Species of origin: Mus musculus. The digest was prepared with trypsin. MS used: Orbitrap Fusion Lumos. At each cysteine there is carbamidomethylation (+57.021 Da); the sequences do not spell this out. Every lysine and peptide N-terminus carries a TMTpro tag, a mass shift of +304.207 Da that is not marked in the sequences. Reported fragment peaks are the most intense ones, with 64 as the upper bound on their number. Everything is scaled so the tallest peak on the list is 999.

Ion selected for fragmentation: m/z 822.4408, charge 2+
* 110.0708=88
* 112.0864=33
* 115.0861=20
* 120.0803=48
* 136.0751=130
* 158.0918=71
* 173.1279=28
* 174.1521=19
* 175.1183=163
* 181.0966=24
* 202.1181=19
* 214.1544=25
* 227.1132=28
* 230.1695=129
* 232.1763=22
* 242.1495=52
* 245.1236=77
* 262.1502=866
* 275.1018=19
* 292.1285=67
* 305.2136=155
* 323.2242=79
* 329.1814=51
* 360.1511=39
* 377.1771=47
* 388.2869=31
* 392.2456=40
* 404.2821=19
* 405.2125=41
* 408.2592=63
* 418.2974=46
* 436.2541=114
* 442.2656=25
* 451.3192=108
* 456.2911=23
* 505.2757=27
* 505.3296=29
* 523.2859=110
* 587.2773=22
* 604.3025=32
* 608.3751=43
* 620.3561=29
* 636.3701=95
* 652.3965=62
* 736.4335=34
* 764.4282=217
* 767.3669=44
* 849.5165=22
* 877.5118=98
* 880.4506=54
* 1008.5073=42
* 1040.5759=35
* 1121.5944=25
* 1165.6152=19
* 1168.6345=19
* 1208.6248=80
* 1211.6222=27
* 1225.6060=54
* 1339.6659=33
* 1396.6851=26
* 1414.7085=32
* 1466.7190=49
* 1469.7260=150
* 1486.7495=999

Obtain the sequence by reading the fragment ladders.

Precursor m/z = 822.4408, charge = 2+, neutral mass = 1642.867 Da.

y ladder, starting at 19.018 for water plus a proton, read from the C-terminus:
y1 175.1183: +156.1005 = R
y2 262.1502: +87.0319 = S
y3 377.1771: +115.0269 = D
y5 604.3025: +227.1254 = maybe A + R, or L/I + N, or Q + V; order not shown
y6 767.3669: +163.0644 = Y
y7 880.4506: +113.0837 = L/I
y8 1008.5073: +128.0567 = Q
y9 1121.5944: +113.0871 = L/I
y10 1208.6248: +87.0304 = S
Subtract the last y ion from the whole peptide (MH+): 435.25 = M with the terminal +304.21

b series, read from the N-terminus, starting from a proton (1.007):
b1 436.2541: +435.2468 = M with the terminal +304.21
b2 523.2859: +87.0318 = S
b3 636.3701: +113.0842 = L/I
b4 764.4282: +128.0581 = Q
b5 877.5118: +113.0836 = L/I
b6 1040.5759: +163.0641 = Y
b7 1168.6345: +128.0586 = Q

Given the precursor mass, the b ion at 1168.6345 and the y ion at 377.1771 break bonds that are 99.07 apart: V

The match is the peptide MSLQLYQVDSR. Its calculated mass is 1642.867 Da. Telling L from I takes more than these masses.

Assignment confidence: 0.99
Fragment annotation: 175.1183: y1 +R, 262.1502: y2 +S, 377.1771: y3 +D, 604.3025: y5 +QV, 767.3669: y6 +Y, 880.4506: y7 +L, 1008.5073: y8 +Q, 1121.5944: y9 +L, 1208.6248: y10 +S, 436.2541: b1 +M, 523.2859: b2 +S, 636.3701: b3 +L, 764.4282: b4 +Q, 877.5118: b5 +L, 1040.5759: b6 +Y, 1168.6345: b7 +Q, 158.0918: y1-NH3, 245.1236: y2-NH3, 360.1511: y3-NH3, 587.2773: y5-NH3, 505.2757: b2-H2O, 408.2592: a1, 608.3751: a3, 736.4335: a4, 849.5165: a5, 214.1544: internal LQ-CO, 242.1495: internal LQ, 292.1285: internal YQ, 329.1814: internal SLQ, 405.2125: internal QLY, 442.2656: internal SLQL, 112.0864: immonium R-NH3, 136.0751: immonium Y, 305.2136: intact tag